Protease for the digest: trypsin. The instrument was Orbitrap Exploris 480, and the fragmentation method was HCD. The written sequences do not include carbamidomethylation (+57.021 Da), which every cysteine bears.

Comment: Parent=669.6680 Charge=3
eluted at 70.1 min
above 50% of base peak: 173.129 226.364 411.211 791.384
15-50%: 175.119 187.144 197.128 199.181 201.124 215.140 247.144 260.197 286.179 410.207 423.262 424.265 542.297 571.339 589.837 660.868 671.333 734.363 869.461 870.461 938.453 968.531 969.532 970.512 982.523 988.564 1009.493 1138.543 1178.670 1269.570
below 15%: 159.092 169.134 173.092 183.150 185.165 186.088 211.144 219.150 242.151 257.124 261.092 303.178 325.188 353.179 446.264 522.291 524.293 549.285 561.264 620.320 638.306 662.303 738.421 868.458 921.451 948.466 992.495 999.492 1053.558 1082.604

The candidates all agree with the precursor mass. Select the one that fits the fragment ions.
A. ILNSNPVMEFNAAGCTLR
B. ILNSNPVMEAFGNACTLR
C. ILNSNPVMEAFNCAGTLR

B, peptide ILNSNPVMEAFGNACTLR. b and y ion matches: 8 for A, 12 for B and 10 for C.

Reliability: 99%
Explained peaks: 175.119 is y(1); 549.285 is y(4); 620.320 is y(5); 734.363 is y(6); 791.384 is y(7); 938.453 is y(8); 1009.493 is y(9); 1138.543 is y(10); 1269.570 is y(11); 542.297 is b(5); 738.421 is b(7); 869.461 is b(8); 561.264 is y(10)-NH3++; 524.293 is b(5)-H2O; 199.181 is a(2)